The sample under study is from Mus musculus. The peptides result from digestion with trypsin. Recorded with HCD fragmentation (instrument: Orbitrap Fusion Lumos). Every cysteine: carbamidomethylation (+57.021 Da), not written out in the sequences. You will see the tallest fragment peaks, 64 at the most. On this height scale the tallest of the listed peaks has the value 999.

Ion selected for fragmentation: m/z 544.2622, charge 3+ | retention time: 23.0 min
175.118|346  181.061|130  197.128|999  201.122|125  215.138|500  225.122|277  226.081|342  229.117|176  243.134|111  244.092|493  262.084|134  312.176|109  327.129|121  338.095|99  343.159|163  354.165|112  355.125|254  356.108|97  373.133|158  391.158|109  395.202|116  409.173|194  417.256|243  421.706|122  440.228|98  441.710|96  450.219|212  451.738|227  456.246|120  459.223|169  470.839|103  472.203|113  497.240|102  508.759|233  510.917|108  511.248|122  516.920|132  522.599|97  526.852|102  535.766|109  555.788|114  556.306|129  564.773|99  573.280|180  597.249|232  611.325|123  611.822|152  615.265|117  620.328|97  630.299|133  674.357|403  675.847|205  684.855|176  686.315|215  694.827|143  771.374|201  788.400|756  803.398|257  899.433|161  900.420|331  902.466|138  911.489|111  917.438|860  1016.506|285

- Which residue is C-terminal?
  The residue is arginine (R).

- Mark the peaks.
  175.118 y1, 417.256 y2, 674.357 y4, 788.400 y5, 917.438 y6, 459.223 y6²⁺, 1016.506 y7, 508.759 y7²⁺, 573.280 y8²⁺, 630.299 y9²⁺, 694.827 y10²⁺, 243.134 b2, 615.265 b5, 771.374 y5-NH3, 899.433 y6-H2O, 900.420 y6-NH3, 450.219 y6-H2O²⁺, 564.773 y8-NH3²⁺, 686.315 y10-NH3²⁺, 225.122 b2-H2O, 354.165 b3-H2O, 597.249 b5-H2O, 215.138 a2, 201.122 internal EV-CO, 226.081 internal EN-H2O, 229.117 internal EV, 244.092 internal EN, 343.159 internal NEV, 355.125 internal ENE-H2O, 373.133 internal ENE, 472.203 internal ENEV

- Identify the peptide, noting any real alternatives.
  ELENEVENEQK[+114.0429]R
Probability: 0.99

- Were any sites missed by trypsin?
  No missed sites.

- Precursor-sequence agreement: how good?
  The error is +3.3 ppm relative to the theoretical m/z of 544.2604.

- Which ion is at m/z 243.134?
  Ion b2 is the peak at m/z 243.134: the first 2 residues (EL), charge 1+.

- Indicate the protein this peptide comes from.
  Myosin-4 (Myh4, Q5SX39), residues 1825 to 1836 (shared; other genes: 1).